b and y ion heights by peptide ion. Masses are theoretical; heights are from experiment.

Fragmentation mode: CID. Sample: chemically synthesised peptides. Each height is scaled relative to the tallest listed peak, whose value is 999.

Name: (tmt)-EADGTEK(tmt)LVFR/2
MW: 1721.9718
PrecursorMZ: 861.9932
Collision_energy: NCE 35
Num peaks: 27
322.187 20 y2
359.213 110 b1
421.256 20 y3
430.250 60 b2
446.303 40 y5++
534.340 30 y4
545.277 699 b3
589.858 999 y8++
595.327 40 b7++
602.298 10 b4
647.372 50 y9++
651.869 90 b8++
682.890 270 y10++
701.403 150 b9++
703.346 30 b5
774.937 180 b10++
832.389 589 b6
891.598 210 y5
1020.640 40 y6
1121.688 20 y7
1178.709 819 y8
1189.646 30 b7
1293.736 80 y9
1302.731 30 b8
1364.774 100 y10
1401.799 40 b9
1548.867 100 b10

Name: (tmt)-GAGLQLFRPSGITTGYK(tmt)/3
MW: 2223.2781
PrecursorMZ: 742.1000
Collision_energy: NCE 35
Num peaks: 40
287.192 210 b1
298.684 18 y3++
358.229 140 b2
376.276 561 y1
399.732 70 y5++
415.250 123 b3
456.274 123 y6++
528.334 298 b4
536.827 841 b8++
539.339 210 y2
576.827 105 y9++
585.353 70 b9++
596.361 491 y3
628.869 175 b10++
654.877 193 y10++
656.393 876 b5
657.380 315 b11++
697.408 491 y4
713.922 403 b12++
728.411 701 y11++
764.446 123 b13++
769.477 403 b6
784.954 263 y12++
798.456 473 y5
814.970 245 b14++
843.480 245 b15++
848.983 175 y13++
905.525 263 y14++
911.540 298 y6
916.545 280 b7
925.012 491 b16++
934.036 789 y15++
968.561 193 y7
969.554 298 y16++
1055.593 491 y8
1072.646 35 b8
1152.646 999 y9
1313.753 18 b11
1426.837 18 b12
1696.958 18 y13

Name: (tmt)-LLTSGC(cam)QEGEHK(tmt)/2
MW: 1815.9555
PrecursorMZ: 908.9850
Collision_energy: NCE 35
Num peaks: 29
343.254 589 b1
376.276 509 y1
456.338 500 b2
478.754 20 y6++
513.335 999 y2
557.386 370 b3
558.769 90 y7++
587.280 30 y8++
630.796 20 y9++
642.377 80 y3
644.418 260 b4
681.319 140 y10++
699.399 889 y4
701.440 190 b5
721.351 90 b11++
737.862 250 y11++
828.441 270 y5
861.470 340 b6
956.500 110 y6
989.529 230 b7
1116.531 160 y7
1118.571 679 b8
1173.552 529 y8
1175.593 160 b9
1260.584 679 y9
1304.635 869 b10
1361.632 669 y10
1441.694 350 b11
1474.716 440 y11